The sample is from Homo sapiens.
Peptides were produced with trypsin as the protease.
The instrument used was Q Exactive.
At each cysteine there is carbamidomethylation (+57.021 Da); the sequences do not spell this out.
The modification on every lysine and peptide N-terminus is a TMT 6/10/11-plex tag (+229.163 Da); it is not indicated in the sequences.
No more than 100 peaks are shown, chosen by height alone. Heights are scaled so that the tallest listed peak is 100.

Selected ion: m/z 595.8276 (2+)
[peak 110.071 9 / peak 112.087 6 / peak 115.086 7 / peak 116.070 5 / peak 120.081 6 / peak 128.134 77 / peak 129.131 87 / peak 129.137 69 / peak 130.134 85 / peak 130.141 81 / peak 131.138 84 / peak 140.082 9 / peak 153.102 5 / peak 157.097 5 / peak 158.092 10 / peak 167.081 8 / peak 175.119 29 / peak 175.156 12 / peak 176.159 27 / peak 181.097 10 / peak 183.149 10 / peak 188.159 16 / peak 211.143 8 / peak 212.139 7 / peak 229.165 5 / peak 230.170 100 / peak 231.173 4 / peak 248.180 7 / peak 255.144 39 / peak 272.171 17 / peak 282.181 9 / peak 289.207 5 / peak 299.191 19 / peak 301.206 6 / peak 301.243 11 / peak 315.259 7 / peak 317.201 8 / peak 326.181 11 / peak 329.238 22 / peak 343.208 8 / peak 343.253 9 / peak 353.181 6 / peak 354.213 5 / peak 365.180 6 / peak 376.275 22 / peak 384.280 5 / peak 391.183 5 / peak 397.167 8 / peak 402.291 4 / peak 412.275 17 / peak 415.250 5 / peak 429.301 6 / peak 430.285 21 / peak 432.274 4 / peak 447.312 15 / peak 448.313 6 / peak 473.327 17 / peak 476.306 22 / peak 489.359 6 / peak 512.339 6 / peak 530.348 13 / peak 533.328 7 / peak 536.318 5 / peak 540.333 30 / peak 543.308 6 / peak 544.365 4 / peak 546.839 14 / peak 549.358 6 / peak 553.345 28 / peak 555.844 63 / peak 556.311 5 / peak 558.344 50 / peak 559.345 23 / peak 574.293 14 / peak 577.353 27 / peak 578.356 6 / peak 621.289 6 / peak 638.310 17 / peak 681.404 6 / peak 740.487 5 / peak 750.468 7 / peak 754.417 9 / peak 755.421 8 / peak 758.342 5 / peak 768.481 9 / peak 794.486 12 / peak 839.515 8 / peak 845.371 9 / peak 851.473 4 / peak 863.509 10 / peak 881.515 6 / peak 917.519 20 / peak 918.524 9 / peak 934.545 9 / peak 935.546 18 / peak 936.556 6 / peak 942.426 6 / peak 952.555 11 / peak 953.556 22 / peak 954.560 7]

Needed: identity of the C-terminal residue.
Arginine (R)

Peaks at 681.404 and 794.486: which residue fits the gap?
A gap of 113.082 fits leucine or isoleucine (L/I), residue mass 113.084.

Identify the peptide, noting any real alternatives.
1. S[Phospho]LQPLAPR (confidence 0.99)

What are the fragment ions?
230.170 -> whole tag, 129.131 -> reporter ion, 130.134 -> reporter ion, 131.138 -> reporter ion, 130.141 -> reporter ion, 128.134 -> reporter ion, 129.137 -> reporter ion, 255.144 -> y_2-17, 540.333 -> b_3-98, 175.119 -> y_1, 553.345 -> y_5, 272.171 -> y_2, 638.310 -> b_3, 412.275 -> b_2-98, 546.839 -> parent-98^2, 794.486 -> y_7, 326.181 -> y_3-17, 158.092 -> y_1-17, 282.181 -> internal-PLA, 343.208 -> y_3, 397.167 -> b_1, 750.468 -> b_5-98, 621.289 -> b_3-17, 681.404 -> y_6, 112.087 -> imm(R-17), 536.318 -> y_5-17, 231.173 -> whole tag M+1

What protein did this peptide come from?
Major vault protein (MVP, Q14764), residues 445 to 452.

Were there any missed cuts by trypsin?
No missed sites.

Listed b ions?
b1 and b3.

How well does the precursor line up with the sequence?
From the calculated m/z, 595.8284, an error of -1.4 ppm follows.